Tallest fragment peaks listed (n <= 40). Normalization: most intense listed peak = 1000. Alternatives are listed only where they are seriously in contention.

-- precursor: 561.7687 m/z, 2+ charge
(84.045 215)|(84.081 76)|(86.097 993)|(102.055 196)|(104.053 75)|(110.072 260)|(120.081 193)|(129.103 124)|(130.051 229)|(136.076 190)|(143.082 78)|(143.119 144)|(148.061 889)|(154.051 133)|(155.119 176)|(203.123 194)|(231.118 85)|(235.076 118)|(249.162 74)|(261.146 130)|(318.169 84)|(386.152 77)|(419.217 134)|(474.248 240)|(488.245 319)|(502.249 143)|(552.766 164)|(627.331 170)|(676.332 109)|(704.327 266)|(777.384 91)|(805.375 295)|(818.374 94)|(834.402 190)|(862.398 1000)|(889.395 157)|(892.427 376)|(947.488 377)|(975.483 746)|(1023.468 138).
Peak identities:
- y1, 148.061
- y2, 261.146
- y3, 318.169
- y4, 419.217
- y8, 892.427
- y9, 1023.468
- b2, 231.118
- b4, 502.249
- b6, 704.327
- b7, 805.375
- b8, 862.398
- b9, 975.483
- b9++, 488.245
- y1-H2O, 130.051
- a2, 203.123
- a6, 676.332
- a7, 777.384
- a8, 834.402
- a9, 947.488
- precursor-H2O++, 552.766
- imm. E-H2O, 84.045
- imm. L/I, 86.097
- imm. E, 102.055
- imm. M, 104.053
Sequence: VMDRMATGLE - almost certain
PTMs: none | Elemental formula: C45H79N13O16S2 | Calculated monoisotopic mass: 1121.5209 Da | Mass error: +1.7 ppm | Share of listed intensity explained: 76% | Backbone bonds with an ion: 7 of 9 | Stretches of unproven order: D3-R4, M5-A6

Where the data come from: This one is from Homo sapiens. Recorded for this sample: run type: fraction series; strain: SK-N-MC expressing HLA-A*02:01; material: cells; health: Ewing sarcoma; treatment: interferon gamma; dose: 100 IU/mL; time: 24 h; extract: HLA class I peptides (bb7.2 immunoprecipitation); fraction: 5. Digestion: none; peptides measured without protease treatment. The spectra come from Orbitrap Fusion, and fragmentation was by HCD.